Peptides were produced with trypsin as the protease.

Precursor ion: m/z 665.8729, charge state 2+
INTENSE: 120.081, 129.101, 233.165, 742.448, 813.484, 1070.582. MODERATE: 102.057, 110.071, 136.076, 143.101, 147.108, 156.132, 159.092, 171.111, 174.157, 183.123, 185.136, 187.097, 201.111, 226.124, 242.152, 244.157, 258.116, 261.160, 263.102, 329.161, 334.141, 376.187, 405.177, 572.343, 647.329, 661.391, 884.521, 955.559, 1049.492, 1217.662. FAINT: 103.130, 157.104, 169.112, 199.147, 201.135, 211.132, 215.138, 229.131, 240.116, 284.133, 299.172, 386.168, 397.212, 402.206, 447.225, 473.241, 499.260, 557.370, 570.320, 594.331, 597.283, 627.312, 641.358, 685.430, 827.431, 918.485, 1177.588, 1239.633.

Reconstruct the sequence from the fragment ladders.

From precursor m/z 665.8729 and charge 2+, the neutral mass comes to 1329.731 Da.

y series, read from the C-terminus, starting from water plus a proton (19.018):
y 572.343: +553.325 = a gap, left open
y 685.430: +113.087 = L/I
y 742.448: +57.018 = G
y 813.484: +71.036 = A
y 884.521: +71.037 = A
y 955.559: +71.038 = A
y 1070.582: +115.023 = D
y 1217.662: +147.080 = F
From the final y ion to the full peptide (MH+): 113.08 = L/I

b ions: N-terminus first, starting mass one proton (1.007):
b2 261.160: +260.153 = a mass that would fit F + L/I
b3 376.187: +115.027 = D
b4 447.225: +71.038 = A

From these steps alone: LFDAAAGL{553.325}. Each L may be isoleucine.

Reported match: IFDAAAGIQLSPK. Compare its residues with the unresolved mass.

Gap 553.325 -> QLSPK (553.322)
The peptide's calculated mass is 1329.729 Da.

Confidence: high, 99%
Matched peaks:
129.10,y1-H2O+
1070.58,y11+
120.08,F immonium
233.17,a2+
813.48,y8+
742.45,y7+
884.52,y9+
376.19,b3+
955.56,y10+
334.14,internal FDA
1217.66,y12+
261.16,b2+
572.34,y5+
263.10,internal FD
405.18,internal FDAA
242.15,internal IQ
171.11,internal GI
685.43,y6+
447.23,b4+
299.17,internal GIQ